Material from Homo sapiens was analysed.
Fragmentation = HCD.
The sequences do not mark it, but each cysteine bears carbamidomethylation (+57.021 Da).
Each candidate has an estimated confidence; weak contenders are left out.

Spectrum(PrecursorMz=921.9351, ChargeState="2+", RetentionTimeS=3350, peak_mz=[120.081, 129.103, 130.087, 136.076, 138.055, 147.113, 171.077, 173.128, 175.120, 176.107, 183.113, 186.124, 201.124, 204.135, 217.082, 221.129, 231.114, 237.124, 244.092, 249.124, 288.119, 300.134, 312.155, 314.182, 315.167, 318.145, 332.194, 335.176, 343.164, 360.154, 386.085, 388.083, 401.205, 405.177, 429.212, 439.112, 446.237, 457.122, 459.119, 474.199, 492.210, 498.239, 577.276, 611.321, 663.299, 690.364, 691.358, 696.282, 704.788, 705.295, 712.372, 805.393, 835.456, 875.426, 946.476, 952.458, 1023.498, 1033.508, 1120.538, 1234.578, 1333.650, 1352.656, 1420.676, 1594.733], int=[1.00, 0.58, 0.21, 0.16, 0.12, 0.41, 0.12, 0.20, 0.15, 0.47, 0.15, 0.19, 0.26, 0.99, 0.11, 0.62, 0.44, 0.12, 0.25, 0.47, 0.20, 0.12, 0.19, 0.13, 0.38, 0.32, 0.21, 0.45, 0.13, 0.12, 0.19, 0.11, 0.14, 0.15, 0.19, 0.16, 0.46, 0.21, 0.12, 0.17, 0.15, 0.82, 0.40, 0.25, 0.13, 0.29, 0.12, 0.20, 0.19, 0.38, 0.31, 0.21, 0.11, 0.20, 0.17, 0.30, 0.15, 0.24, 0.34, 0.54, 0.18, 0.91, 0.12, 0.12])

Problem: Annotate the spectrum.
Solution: y1 = 147.113, y2 = 204.135, y3 = 335.176, y4 = 498.239, y5 = 611.321, y6 = 712.372, y8 = 946.476, y9 = 1033.508, y10 = 1120.538, y11 = 1234.578, y12 = 1333.650, y13 = 1420.676, y15 = 1594.733, b2 = 249.124, y1-H2O = 129.103, y1-NH3 = 130.087, y2-H2O = 186.124, b2-H2O = 231.114, b3-H2O = 318.145, b4-H2O = 405.177, b5-H2O = 492.210, a2 = 221.129, internal NSSA = 360.154, immonium F = 120.081, immonium Y = 136.076

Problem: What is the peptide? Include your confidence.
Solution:
1) FTSSSVNSSAYTIYMGK | 0.99